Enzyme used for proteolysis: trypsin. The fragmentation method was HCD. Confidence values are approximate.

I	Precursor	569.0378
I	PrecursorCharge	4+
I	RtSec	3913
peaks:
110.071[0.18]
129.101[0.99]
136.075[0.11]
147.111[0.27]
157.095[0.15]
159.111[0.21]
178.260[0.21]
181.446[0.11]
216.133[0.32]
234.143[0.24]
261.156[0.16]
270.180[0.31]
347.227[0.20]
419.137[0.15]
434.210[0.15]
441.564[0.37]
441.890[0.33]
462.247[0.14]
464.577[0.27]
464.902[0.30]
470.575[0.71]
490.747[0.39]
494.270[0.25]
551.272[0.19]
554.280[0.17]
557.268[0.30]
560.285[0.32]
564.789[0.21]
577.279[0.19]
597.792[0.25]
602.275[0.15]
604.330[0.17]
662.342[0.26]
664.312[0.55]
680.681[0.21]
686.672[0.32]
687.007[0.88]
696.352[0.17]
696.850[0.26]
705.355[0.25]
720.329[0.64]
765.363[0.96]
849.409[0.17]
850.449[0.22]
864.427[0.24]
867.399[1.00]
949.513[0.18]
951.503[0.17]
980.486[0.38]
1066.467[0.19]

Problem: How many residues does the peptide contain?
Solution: A total of 21 residues.

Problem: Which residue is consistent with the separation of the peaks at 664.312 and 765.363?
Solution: Observed difference: 101.051. Matching residue: threonine (T). Residue mass: 101.048.

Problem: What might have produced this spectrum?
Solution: SKDGDKVNLLHDSVTSDDISK
Confidence: 0.99

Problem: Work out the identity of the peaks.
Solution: imm(H) at 110.071 | y1-H2O at 129.101 | y1 at 147.111 | b2 at 216.133 | y2 at 234.143 | y3 at 347.227 | internal TSDD at 419.137 | b12+++ at 441.564 | y4 at 462.247 | b13+++ at 470.575 | precursor-NH3++++ at 564.789 | y5 at 577.279 | y11++ at 602.275 | b11++ at 604.330 | y6 at 664.312 | b19+++ at 680.681 | y19+++ at 686.672 | b13-H2O++ at 696.352 | b13-NH3++ at 696.850 | b13++ at 705.355 | y7 at 765.363 | y8 at 864.427